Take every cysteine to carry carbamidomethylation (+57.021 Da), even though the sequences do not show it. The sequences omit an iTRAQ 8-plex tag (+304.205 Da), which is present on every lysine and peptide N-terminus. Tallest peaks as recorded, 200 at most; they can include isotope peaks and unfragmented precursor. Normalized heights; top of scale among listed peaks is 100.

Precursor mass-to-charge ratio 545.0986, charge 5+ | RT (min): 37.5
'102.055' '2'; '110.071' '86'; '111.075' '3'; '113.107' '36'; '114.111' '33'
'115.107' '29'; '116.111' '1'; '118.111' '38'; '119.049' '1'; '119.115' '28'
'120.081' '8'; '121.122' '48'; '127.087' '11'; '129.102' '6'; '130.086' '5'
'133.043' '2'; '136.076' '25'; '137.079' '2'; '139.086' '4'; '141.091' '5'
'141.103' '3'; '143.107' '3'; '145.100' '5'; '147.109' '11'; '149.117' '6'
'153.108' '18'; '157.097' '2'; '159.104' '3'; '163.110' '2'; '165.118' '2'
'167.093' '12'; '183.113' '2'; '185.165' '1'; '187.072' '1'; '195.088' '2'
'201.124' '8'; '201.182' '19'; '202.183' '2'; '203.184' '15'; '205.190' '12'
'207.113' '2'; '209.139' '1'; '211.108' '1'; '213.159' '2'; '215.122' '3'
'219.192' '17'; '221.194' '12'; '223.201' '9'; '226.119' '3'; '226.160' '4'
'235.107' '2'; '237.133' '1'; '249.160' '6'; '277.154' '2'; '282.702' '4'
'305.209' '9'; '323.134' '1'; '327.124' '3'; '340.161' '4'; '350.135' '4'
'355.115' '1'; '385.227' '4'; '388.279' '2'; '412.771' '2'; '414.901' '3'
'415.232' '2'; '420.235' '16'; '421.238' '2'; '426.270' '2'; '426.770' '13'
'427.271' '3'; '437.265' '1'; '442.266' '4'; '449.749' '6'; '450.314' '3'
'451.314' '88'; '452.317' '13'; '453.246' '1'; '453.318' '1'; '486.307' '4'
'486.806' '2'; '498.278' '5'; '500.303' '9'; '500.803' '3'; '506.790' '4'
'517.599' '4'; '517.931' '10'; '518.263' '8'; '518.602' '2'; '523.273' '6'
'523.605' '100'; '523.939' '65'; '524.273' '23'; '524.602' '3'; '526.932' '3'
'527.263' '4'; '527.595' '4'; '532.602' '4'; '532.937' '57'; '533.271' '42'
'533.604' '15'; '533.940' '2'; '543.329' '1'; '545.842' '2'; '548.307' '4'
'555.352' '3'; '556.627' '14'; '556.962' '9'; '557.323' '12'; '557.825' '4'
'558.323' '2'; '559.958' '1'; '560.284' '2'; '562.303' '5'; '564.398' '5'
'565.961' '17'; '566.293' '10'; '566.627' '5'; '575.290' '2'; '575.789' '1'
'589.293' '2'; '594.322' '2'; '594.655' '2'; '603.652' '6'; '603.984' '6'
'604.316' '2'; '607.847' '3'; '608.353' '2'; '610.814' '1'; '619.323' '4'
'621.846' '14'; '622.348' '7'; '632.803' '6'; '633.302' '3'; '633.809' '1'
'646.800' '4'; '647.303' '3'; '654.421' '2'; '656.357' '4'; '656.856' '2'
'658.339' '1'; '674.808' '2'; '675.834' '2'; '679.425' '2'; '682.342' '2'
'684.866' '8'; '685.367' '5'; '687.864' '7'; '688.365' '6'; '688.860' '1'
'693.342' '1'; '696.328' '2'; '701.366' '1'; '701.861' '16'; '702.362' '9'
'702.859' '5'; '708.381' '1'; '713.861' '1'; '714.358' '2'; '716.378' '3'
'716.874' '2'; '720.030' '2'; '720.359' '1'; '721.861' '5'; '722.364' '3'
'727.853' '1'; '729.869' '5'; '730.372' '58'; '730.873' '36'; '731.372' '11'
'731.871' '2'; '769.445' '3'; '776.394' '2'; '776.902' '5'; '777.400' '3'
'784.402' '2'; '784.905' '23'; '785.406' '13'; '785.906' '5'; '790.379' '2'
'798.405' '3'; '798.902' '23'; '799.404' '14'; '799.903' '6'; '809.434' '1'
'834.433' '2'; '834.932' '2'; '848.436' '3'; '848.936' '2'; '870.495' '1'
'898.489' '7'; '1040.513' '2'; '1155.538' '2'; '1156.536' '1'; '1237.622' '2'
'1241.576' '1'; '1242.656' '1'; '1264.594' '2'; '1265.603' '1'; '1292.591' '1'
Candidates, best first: {"DKFNECGHVLYADIK": 0.99}
Modifications: only the fixed ones; Molecular formula: C101[13C]21H193N30[15N]3O34S; Monoisotopic mass: 2720.4724 Da; Cleavages seen: 13 of 14; From protein: Heterogeneous nuclear ribonucleoprotein M (HNRNPM, A0A452G6T0); Position in protein: 632-646; Order not shown by the fragments: Y11-A12
Matched peaks: {"102.06": "imm E", "110.07": "imm H", "111.08": "imm H+i", "113.11": "reporter ion", "114.11": "reporter ion", "115.11": "reporter ion", "116.11": "reporter ion", "118.11": "reporter ion", "119.12": "reporter ion", "121.12": "reporter ion", "133.04": "imm C(cam)", "136.08": "imm Y", "137.08": "imm Y+i", "167.09": "int GH-28", "185.17": "int VL-28", "187.07": "int AD", "195.09": "int GH", "207.11": "int YA-28", "209.14": "int HV-28", "213.16": "int VL", "226.16": "y1^2", "235.11": "int YA", "237.13": "int HV", "249.16": "int LY-28", "277.15": "int LY", "282.70": "y2^2", "305.21": "cleaved tag", "355.12": "int CGH", "420.24": "b1", "421.24": "b1+i", "426.77": "b2^2", "427.27": "b2^2+i", "451.31": "y1", "452.32": "y1+i", "453.32": "y1+2i", "500.30": "b3^2", "500.80": "b3^2+i", "532.94": "b8^3", "533.27": "b8^3+i", "533.60": "b8^3+2i", "533.94": "b8^3+3i", "557.32": "b4^2", "557.83": "b4^2+i", "558.32": "b4^2+2i", "564.40": "y2", "565.96": "b9^3", "566.29": "b9^3+i", "566.63": "b9^3+2i", "603.65": "b10^3", "603.98": "b10^3+i", "604.32": "b10^3+2i", "621.85": "b5^2", "622.35": "b5^2+i", "679.43": "y3", "693.34": "b6-17^2", "701.86": "b6^2", "702.36": "b6^2+i", "702.86": "b6^2+2i", "720.03": "b13^3", "720.36": "b13^3+i", "721.86": "b7-17^2", "722.36": "b7-17^2+i", "730.37": "b7^2", "730.87": "b7^2+i", "731.37": "b7^2+2i", "731.87": "b7^2+3i", "790.38": "b8-17^2", "798.90": "b8^2", "799.40": "b8^2+i", "799.90": "b8^2+2i", "848.44": "b9^2", "848.94": "b9^2+i"}

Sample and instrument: Material from Capra hircus was analysed. Recorded for this sample: strain: Anhui white goat; material: ovary; itraq mix: prepubertal and pubertal ovaries. The sample was digested using trypsin. Acquisition was done on Q Exactive HF.